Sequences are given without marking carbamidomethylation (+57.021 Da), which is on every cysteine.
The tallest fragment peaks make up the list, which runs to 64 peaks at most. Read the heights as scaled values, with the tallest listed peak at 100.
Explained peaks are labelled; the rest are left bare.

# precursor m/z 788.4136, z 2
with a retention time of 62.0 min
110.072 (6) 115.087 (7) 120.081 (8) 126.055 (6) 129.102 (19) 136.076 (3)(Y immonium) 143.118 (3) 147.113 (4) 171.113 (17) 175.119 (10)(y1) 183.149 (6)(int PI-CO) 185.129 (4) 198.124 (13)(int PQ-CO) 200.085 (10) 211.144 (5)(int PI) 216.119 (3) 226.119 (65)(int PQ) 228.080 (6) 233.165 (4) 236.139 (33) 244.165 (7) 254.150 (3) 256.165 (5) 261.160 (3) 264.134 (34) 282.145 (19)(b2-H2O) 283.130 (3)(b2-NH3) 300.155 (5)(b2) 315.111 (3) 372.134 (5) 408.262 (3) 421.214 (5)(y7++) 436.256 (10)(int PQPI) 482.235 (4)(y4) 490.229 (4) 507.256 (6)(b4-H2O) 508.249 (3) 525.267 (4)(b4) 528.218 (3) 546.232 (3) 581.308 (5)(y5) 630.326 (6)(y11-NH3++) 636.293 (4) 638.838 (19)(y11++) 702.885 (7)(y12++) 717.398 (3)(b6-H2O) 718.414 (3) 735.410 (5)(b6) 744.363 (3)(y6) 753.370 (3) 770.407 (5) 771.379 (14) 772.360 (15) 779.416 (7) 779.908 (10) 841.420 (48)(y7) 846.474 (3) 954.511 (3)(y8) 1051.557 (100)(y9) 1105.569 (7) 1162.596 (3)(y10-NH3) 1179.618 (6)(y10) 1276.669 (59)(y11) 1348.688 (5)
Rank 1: [Acetyl]-EKPQPIPYVYGSR
Match confidence: very likely
Elemental formula: C73H110N18O21; Monoisotopic mass: 1574.8093 Da; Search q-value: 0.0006; Source protein: Glucose-6-phosphate 1-dehydrogenase X (G6pdx, Q00612); Protein positions: 475-487; Species: Mus musculus; Measured neutral mass: 1574.813 Da

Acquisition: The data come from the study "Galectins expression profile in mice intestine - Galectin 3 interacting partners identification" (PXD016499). The analysed material came from Mus musculus. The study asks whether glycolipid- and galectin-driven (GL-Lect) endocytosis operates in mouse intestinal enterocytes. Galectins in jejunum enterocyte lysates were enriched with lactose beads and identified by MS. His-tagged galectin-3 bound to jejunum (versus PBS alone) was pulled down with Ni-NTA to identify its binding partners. The sample: strain: C57BL/6; material: jejunum enterocytes. The proteins had been digested by trypsin. The peptide ions were fragmented by HCD.